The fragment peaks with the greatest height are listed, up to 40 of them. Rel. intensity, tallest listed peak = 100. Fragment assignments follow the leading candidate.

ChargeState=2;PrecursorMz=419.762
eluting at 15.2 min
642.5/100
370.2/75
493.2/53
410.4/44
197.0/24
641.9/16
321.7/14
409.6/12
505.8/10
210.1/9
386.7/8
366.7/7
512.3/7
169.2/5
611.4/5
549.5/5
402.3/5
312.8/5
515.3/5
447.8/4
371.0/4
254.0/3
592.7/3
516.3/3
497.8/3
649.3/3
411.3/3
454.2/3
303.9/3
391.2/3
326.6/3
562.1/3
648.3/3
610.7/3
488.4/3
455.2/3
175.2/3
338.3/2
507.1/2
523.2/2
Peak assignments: 175.2 = y1 +R; 488.4 = y4 +TIV; 642.5 = y6 +PG; 321.7 = y6++; 370.2 = y7++ +P; 197.0 = b2 +VP; 169.2 = a2; 410.4 = p-H2O++
Best match: VPPGTIVR (probable, 95%)
PTMs: none
Chemical formula: C38H67N11O10
Share of listed intensity explained: 57%
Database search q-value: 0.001
From protein: GTPase Obg (obg, A0A2T5IKC8)
Position in protein: 91-98
Precursor neutral mass: 837.509 Da

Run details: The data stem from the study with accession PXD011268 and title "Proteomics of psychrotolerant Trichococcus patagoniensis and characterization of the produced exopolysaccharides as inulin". Sample organism: Trichococcus patagoniensis. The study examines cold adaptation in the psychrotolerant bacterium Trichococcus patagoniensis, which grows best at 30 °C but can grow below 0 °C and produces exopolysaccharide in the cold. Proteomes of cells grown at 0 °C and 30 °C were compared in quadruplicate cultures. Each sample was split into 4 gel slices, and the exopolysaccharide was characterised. Cells lysed by French press; 40 µg protein run briefly on SDS gel, Coomassie stained, reduced and carbamidomethylated, cut into 4 slices, in-gel trypsin digestion; nanoLC–LTQ-Orbitrap XL MS/MS. Sample details: strain: DSM 18806T; material: cells; treatment: growth at 0 °C; extract: French press lysate, in-gel tryptic digest; fraction: gel slice b. The proteins were cleaved with trypsin. Spectra were acquired by CID fragmentation. The fragment scans are low resolution (about ±0.5 m/z).